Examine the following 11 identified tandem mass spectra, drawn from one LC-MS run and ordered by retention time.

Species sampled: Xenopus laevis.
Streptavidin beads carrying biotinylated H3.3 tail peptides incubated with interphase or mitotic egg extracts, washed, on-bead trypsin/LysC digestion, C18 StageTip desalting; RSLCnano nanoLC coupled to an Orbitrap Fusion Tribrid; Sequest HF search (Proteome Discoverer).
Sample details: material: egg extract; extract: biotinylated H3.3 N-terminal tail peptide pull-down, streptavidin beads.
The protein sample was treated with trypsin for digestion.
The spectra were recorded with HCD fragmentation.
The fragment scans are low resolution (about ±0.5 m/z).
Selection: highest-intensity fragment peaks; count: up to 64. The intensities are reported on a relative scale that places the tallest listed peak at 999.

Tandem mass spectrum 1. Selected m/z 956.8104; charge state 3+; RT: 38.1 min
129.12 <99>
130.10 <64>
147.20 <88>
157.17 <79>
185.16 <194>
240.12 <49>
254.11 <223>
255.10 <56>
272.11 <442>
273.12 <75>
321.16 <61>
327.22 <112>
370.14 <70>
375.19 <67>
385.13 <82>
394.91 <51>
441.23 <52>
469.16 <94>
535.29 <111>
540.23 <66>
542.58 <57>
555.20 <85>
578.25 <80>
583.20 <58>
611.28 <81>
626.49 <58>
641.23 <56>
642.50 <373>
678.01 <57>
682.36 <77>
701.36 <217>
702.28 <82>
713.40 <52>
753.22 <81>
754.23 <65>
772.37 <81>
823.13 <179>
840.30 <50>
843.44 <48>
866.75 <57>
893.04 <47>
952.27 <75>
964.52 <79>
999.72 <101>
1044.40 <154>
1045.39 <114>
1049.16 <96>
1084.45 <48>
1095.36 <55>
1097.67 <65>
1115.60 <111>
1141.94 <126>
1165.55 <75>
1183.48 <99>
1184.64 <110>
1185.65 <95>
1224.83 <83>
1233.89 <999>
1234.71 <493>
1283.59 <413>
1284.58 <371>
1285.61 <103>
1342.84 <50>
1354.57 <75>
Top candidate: LASMPSGGAVAAAASGGSAAPAAGGSAAPAEEKK (confidence 90%)
Modified residues: none | Bonds covered: 13 of 33 | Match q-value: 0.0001 | From protein: Large ribosomal subunit protein P2 (rplp2.L, Q0IHG1) | Order taken from the database: L1-A2, P5-S6, G7-V10, S15-A19, P21-A22, G24-S26, A27-K33
Labelled peaks:
y1-H2O 129.12
y1 147.20
a2 157.17
b2 185.16
b3-H2O 254.11
b3 272.11
a4 375.19
b4-H2O 385.13
b14²⁺ 578.25
y14²⁺ 642.50
y15²⁺ 678.01
y6 or b8 701.36
y7 or b9 772.37
y30³⁺ 823.13
y8 843.44
y21²⁺ 893.04
y24²⁺ 999.72
y11 1044.40
y11+i 1045.39
y25²⁺ or b27²⁺ 1049.16
y12 1115.60
y28²⁺ 1141.94
y30²⁺ 1233.89
y14 1283.59
y14+i 1284.58
y32²⁺ 1342.84
y15 1354.57

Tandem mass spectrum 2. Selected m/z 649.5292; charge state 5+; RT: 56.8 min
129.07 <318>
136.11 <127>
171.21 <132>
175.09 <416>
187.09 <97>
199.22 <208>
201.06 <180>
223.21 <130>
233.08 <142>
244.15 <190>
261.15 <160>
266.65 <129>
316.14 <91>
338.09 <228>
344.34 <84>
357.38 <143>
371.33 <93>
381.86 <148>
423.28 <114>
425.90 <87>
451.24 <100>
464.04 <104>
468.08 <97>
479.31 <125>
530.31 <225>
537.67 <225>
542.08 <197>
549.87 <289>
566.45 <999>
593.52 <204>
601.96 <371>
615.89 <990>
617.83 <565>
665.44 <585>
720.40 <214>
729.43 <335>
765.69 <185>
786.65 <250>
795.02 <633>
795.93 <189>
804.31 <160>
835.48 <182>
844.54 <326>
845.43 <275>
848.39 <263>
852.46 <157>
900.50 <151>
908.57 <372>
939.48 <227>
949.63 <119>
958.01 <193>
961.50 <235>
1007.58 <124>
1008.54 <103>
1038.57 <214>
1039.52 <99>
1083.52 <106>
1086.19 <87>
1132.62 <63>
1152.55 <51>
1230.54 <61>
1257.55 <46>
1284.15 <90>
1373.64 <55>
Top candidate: HVDAHATLNDGVVVQVMGELSNNRQPMRR (confidence 99%)
Modified residues: none | Bonds covered: 12 of 28 | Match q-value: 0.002 | Order taken from the database: H1-A6, T7-D10, G18-N22, N23-R24, Q25-R28
Labelled peaks:
y1 175.09
b6²⁺ 316.14
y5²⁺ 344.34
b4 or b8²⁺ 423.28
y7²⁺ 479.31
b10²⁺ 537.67
b11²⁺ 566.45
b12²⁺ 615.89
b13²⁺ 665.44
y12²⁺ 729.43
y13²⁺ 795.02
y14-H2O²⁺ 835.48
y14²⁺ 844.54
y15²⁺ 908.57
y7-H2O 939.48
y16²⁺ 958.01
y17²⁺ 1007.58
b12 1230.54

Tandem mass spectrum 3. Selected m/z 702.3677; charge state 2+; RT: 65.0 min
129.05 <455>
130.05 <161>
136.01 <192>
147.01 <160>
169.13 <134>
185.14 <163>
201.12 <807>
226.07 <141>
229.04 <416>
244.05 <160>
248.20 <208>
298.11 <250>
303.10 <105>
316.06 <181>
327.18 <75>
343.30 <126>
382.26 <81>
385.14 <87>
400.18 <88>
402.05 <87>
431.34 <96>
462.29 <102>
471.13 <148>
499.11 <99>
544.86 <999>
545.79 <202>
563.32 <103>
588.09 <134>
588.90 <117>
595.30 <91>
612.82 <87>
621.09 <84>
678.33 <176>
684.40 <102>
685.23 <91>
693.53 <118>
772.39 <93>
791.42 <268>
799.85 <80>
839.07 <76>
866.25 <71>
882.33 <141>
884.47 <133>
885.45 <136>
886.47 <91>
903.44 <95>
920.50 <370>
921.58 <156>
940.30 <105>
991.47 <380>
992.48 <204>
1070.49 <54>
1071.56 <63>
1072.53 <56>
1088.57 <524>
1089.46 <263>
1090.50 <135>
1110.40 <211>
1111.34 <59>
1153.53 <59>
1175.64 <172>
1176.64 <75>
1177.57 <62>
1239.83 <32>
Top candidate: DLSPAELDTTLTK (confidence 99%)
Modified residues: none | Bonds covered: 10 of 12 | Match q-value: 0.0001 | Order taken from the database: D1-L2, T10-L11
Labelled peaks:
y1-H2O 129.05
y1 147.01
a2 201.12
b2 229.04
y2 248.20
b3-H2O 298.11
b3 316.06
y3-H2O 343.30
a4 385.14
y4 462.29
y10²⁺ 544.86
y5 563.32
b6-H2O 595.30
y6 678.33
precursor-H2O²⁺ 693.53
y7 791.42
y8-NH3 903.44
y8 920.50
y8+i 921.58
y9 991.47
y9+i 992.48
y10-H2O 1070.49
y10-NH3 1071.56
y10 1088.57
y10+i 1089.46
y11 1175.64
y11+i 1176.64

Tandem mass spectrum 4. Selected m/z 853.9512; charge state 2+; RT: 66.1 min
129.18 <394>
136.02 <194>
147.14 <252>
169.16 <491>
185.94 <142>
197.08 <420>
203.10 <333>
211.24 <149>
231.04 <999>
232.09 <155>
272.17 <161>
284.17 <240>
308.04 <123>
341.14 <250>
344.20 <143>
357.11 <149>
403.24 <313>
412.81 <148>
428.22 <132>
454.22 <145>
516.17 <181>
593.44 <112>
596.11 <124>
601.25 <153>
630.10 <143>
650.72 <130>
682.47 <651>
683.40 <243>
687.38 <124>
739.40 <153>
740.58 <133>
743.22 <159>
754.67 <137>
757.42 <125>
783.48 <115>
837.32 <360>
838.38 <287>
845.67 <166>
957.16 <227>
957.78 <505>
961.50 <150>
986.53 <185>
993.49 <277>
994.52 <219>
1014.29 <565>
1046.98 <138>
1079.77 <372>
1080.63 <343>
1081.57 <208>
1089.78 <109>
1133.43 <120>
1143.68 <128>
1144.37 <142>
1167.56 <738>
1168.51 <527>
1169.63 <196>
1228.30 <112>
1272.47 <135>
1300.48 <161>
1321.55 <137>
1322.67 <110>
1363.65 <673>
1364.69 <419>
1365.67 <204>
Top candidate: TEIPVSSGVSSFIGQAK (confidence 99%)
Modified residues: none | Bonds covered: 8 of 16 | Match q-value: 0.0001 | From protein: YLP motif-containing protein 1 (ylpm1.L, A0A1L8F978) | Order taken from the database: T1-E2, P4-V5, G8-V9, S10-F12, G14-A16
Labelled peaks:
y1-H2O 129.18
y1 147.14
a2 203.10
b2 231.04
b3 344.20
y4 403.24
y5 516.17
y14²⁺ 682.47
y8 837.32
y10 993.49
y10+i 994.52
y12 1167.56
y12+i 1168.51
y14 1363.65
y14+i 1364.69

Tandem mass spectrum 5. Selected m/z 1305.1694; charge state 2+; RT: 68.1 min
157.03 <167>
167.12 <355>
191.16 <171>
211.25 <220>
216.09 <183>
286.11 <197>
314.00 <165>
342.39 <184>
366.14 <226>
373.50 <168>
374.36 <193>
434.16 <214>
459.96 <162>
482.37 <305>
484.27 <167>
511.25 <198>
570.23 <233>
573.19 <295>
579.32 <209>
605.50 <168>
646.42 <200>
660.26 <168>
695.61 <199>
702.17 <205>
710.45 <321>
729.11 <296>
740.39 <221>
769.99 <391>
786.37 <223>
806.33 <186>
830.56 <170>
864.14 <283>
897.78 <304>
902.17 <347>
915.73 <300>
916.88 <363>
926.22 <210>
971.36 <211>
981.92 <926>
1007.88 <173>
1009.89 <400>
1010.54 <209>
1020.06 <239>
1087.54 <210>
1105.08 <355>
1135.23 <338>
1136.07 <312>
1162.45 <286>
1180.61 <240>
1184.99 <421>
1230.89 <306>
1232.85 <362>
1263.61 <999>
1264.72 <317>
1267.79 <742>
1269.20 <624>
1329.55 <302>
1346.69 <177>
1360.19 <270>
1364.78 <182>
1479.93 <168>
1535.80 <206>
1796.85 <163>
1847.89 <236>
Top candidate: AFSGGNDNPTNGLTPHQSQILSLIK (confidence 90%)
Modified residues: none | Bonds covered: 4 of 24 | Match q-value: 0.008 | From protein: Replication protein A 32 kDa subunit-A (rpa2-a, Q6IP18) | Order taken from the database: A1-L13, P15-I20, L21-S22, L23-K25
Labelled peaks:
a2 191.16
y3 373.50
y5 573.19
y11 1263.61
y11+i 1264.72
b14-NH3 1329.55
b14 1346.69
y12 1364.78

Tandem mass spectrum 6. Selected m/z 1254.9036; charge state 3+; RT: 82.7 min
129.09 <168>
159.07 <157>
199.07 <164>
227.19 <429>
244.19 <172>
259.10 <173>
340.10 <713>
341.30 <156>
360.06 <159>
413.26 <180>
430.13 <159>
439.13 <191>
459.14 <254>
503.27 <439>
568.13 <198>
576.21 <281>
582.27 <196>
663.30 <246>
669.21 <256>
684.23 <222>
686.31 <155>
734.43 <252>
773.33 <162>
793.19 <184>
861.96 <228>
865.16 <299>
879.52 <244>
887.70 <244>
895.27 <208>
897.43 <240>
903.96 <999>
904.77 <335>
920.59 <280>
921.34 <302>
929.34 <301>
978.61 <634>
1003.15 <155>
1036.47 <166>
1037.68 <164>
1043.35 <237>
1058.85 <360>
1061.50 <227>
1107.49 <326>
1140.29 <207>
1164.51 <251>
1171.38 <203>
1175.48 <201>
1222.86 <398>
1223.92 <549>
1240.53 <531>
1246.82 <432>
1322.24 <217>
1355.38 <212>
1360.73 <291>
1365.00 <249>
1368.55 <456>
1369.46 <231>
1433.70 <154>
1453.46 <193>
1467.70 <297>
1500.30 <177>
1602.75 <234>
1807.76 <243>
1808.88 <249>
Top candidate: QSVDGKAPLASGEEEDDEVPELVENFDEASKNESV (confidence 90%)
Modified residues: none | Bonds covered: 14 of 34 | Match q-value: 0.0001 | Order taken from the database: Q1-D4, K6-A7, P8-S11, G12-E13, E14-D17, P20-L22, E24-F26, D27-E28, K31-V35
Labelled peaks:
b2-NH3 199.07
b5²⁺ 244.19
b4-NH3 413.26
b4 430.13
a5 459.14
y5 576.21
y6 663.30
b7-NH3 669.21
b7 686.31
y7 734.43
b17²⁺ 865.16
b9-NH3 879.52
y16²⁺ 903.96
b18-H2O²⁺ 920.59
b18²⁺ 929.34
y9 978.61
b11-H2O 1036.47
y10-H2O 1107.49
b13 1240.53
y24²⁺ 1355.38
y12 1368.55
y12+i 1369.46
y13 1467.70

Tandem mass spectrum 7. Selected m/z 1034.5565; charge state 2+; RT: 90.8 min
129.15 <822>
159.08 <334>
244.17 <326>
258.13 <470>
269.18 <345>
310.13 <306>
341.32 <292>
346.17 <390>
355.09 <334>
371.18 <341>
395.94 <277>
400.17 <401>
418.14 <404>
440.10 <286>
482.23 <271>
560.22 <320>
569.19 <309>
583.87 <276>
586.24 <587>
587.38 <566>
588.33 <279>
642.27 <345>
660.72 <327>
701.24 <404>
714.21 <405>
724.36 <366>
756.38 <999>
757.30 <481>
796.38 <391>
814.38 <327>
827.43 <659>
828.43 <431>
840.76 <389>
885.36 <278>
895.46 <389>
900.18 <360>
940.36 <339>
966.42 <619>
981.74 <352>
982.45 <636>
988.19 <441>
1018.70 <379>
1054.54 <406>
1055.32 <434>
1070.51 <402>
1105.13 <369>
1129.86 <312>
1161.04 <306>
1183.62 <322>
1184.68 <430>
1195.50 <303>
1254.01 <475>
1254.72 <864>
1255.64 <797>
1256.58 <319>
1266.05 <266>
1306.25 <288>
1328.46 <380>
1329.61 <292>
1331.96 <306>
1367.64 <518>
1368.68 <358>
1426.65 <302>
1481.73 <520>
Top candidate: AAWDSGLIANEIAPVTIAQK (confidence 90%)
Modified residues: none | Bonds covered: 7 of 19 | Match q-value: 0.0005 | Order taken from the database: A1-L7, N10-I12, P14-V15, T16-I17, A18-K20
Labelled peaks:
imm W 159.08
y3 346.17
y5 560.22
b7 701.24
y7 756.38
y7+i 757.30
b8 814.38
y8 827.43
y8+i 828.43
b9 885.36
y11 1183.62
y12 1254.72
y12+i 1255.64
y13 1367.64
y13+i 1368.68

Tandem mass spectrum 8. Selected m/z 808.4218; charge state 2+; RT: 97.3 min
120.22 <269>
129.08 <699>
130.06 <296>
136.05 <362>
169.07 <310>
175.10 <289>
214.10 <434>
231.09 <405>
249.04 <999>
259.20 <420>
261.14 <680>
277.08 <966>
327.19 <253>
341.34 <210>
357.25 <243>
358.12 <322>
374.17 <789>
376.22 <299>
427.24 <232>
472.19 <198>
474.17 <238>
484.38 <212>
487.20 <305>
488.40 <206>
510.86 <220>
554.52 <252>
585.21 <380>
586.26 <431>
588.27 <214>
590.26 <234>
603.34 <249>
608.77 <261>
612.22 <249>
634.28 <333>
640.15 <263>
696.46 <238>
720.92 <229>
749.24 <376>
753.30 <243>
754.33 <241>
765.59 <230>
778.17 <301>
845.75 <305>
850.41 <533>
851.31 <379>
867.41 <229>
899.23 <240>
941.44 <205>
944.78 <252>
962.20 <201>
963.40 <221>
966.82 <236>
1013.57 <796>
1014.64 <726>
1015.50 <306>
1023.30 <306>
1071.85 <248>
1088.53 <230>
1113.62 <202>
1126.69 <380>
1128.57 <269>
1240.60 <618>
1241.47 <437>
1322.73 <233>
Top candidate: EFVNLYTDFILNK (confidence 99%)
Modified residues: none | Bonds covered: 10 of 12 | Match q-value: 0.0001 | From protein: Ubiquitin-protein ligase E3A (ube3a.S, Q7ZTL9) | Order taken from the database: E1-F2, N12-K13
Labelled peaks:
y1-H2O 129.08
imm Y 136.05
a2 249.04
y2 261.14
b2 277.08
y3-NH3 357.25
b3-H2O 358.12
y3 374.17
b3 376.22
b4-H2O 472.19
y4 487.20
b5-H2O 585.21
b5-NH3 586.26
b5 603.34
y5 634.28
y6 749.24
y7 850.41
b7 867.41
y8 1013.57
y9 1126.69
y10 1240.60
y10+i 1241.47
y11-NH3 1322.73

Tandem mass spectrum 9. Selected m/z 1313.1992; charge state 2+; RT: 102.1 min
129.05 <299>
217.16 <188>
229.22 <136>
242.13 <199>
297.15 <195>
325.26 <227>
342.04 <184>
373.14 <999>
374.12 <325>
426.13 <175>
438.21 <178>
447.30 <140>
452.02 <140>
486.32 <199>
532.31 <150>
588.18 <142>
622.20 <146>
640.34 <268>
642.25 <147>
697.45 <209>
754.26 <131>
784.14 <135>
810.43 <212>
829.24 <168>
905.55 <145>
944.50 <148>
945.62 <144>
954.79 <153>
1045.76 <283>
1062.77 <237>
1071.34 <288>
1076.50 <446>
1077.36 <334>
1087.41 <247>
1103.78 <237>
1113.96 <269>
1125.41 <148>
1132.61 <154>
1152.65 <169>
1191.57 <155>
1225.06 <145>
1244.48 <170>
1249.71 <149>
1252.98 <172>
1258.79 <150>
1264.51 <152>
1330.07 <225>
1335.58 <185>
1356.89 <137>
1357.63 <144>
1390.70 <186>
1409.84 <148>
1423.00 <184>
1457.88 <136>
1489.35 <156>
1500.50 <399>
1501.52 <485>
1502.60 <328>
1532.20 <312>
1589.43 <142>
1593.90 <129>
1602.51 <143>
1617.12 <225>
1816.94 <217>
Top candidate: MLQLPNLSLDPLTISTQQTQQQK (confidence 90%)
Modified residues: none | Bonds covered: 7 of 22 | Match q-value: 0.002 | From protein: Ubiquitin-associated protein 2 isoform X1 (ubap2.S, A0A8J0U316) | Order taken from the database: M1-L2, P5-N6, S8-L12, T13-I14, S15-K23
Labelled peaks:
y1-H2O 129.05
a2 217.16
b3 373.14
b3+i 374.12
b4 486.32
b6 697.45
b7 810.43
y9 1076.50
y9+i 1077.36
y21²⁺ 1191.57
b12 1335.58

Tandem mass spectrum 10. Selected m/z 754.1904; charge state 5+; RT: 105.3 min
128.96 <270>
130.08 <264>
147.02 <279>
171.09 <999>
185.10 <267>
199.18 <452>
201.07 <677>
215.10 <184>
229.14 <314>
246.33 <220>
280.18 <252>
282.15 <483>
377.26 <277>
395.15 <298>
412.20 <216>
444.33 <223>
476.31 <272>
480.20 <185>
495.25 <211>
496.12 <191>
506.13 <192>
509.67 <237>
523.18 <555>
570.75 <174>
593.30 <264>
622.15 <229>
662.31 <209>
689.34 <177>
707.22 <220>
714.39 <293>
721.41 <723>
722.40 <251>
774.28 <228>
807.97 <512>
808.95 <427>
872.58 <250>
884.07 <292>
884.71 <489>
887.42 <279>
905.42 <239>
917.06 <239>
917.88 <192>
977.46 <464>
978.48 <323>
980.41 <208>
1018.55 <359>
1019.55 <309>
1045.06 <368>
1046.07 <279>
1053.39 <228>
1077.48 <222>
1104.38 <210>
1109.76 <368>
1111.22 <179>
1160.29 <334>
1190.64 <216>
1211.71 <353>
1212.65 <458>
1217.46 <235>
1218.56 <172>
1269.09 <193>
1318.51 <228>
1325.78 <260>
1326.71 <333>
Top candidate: VVSGHLQPSLVDLCTEAAERLDDKNVSDLWVMVK (confidence 99%)
Modified residues: none | Bonds covered: 17 of 33 | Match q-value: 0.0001 | From protein: Nuclear pore complex protein Nup93 (nup93, Q7ZX96) | Order taken from the database: S3-H5, P8-S9, D12-L13, A17-K24, N25-V26, S27-L29, M32-V33
Labelled peaks:
y1 147.02
a2 171.09
b2 199.18
y2-NH3 229.14
y3 377.26
y4 476.31
b5 480.20
b6 593.30
y5 662.31
b7 721.41
b7+i 722.40
b9-H2O 887.42
b9 905.42
y8 977.46
y8+i 978.48
b10 1018.55
y18²⁺ 1045.06
y19²⁺ 1109.76
y20²⁺ 1160.29
y10 1190.64
y21²⁺ 1211.71
y23²⁺ 1325.78

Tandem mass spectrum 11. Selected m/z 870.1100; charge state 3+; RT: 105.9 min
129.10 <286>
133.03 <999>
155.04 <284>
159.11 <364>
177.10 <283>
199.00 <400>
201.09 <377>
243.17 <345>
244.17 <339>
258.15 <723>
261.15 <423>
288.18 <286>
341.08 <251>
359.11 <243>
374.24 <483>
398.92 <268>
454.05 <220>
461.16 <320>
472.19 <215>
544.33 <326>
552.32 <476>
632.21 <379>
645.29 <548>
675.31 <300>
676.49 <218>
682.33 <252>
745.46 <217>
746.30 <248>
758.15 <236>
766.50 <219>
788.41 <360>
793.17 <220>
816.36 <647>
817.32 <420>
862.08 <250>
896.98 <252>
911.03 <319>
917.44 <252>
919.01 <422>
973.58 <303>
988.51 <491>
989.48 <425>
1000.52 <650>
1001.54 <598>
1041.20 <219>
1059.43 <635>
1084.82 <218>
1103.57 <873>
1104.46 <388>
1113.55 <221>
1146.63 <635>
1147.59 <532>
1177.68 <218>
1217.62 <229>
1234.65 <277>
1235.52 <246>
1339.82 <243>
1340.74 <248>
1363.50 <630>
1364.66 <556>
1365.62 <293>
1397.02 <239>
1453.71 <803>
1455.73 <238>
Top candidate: RLFSQLAGDDMEVSAAELMGILNK (confidence 99%)
Modified residues: none | Bonds covered: 14 of 23 | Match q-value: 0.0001 | Order taken from the database: R1-Q5, G8-D10, G20-I21, N23-K24
Labelled peaks:
a1 or y1-H2O 129.10
y2-H2O 243.17
y2 261.15
y3 374.24
y5 544.33
b10²⁺ 552.32
b5 632.21
y6 675.31
b12²⁺ 682.33
b6 745.46
b14-H2O²⁺ 766.50
y7 788.41
b7 816.36
b7+i 817.32
y17²⁺ 896.98
b17²⁺ 911.03
y8 917.44
y9 or b9 988.51
y10 1059.43
b10 1103.57
b10+i 1104.46
y11 1146.63
y11+i 1147.59
y23-H2O²⁺ or b11-NH3 1217.62
b11 1234.65
b11+i 1235.52
b12 1363.50
b12+i 1364.66